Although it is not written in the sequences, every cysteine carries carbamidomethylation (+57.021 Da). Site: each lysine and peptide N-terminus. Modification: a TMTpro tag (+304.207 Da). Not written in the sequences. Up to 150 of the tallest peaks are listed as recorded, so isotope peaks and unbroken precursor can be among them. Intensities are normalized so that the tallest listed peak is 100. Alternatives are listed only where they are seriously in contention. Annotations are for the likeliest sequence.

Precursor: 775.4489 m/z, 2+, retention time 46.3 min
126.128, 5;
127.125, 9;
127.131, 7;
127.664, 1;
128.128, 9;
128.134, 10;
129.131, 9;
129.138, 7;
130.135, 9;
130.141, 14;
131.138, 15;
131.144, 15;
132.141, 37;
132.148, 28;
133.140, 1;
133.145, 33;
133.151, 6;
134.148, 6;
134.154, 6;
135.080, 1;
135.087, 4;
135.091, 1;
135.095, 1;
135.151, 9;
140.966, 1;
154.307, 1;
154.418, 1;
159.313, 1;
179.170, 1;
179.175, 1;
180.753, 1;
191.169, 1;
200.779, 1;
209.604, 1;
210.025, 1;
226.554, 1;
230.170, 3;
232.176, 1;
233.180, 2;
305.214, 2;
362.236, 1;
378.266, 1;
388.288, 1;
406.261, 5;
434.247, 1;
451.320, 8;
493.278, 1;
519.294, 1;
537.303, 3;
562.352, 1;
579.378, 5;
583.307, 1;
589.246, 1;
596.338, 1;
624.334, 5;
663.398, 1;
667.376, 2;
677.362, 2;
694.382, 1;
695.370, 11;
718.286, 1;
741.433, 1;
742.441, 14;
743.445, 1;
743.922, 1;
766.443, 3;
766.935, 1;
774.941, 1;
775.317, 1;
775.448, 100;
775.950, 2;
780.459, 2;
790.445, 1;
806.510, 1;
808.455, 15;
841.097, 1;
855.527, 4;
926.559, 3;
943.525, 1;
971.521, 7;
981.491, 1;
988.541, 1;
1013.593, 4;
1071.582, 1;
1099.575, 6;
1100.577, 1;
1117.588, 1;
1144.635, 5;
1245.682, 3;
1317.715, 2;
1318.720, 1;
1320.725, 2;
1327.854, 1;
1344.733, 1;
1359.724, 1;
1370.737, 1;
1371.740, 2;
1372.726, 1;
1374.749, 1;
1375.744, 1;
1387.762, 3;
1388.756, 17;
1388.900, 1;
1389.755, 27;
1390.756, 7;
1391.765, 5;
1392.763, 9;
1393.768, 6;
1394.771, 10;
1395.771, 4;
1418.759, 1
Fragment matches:
  451.320 y1
  579.378 y2
  742.441 y3
  855.527 y4
  926.559 y5
  1013.593 y6
  1144.635 y7
  406.261 b1
  537.303 b2
  624.334 b3
  695.370 b4
  808.455 b5
  971.521 b6
  1099.575 b7
  562.352 y2-NH3
  519.294 b2-H2O
  677.362 b4-H2O
  790.445 b5-H2O
  378.266 a1
  596.338 a3
  667.376 a4
  780.459 a5
  943.525 a6
  1071.582 a7
  766.443 prec-H2O++
  775.448 prec++
  305.214 tag ion
  126.128 reporter ion
  127.125 reporter ion
  127.131 reporter ion
  128.128 reporter ion
  128.134 reporter ion
  129.131 reporter ion
  129.138 reporter ion
  130.135 reporter ion
  130.141 reporter ion
  131.138 reporter ion
  131.144 reporter ion
  132.141 reporter ion
  132.148 reporter ion
  133.140 reporter ion
  133.145 reporter ion
  133.151 reporter ion
  134.148 reporter ion
  134.154 reporter ion
  135.151 reporter ion
  743.445 y3 13C
  775.950 prec++ 13C
  1100.577 b7 13C
Candidate peptides:
1. TMSAIYQK (prob. 0.99)
PTMs: only the fixed ones; Mass error: +0.1 ppm; Cleavages seen: 7 of 7; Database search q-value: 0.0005; Observed mass: 1548.883 Da

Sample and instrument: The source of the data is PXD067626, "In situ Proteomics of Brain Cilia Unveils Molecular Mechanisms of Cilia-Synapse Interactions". In terms of species, the sample is from Mus musculus. Sample details: extract: streptavidin-enriched biotinylated proteins; fraction: fraction 9. Protease used: trypsin. Fragmentation: HCD.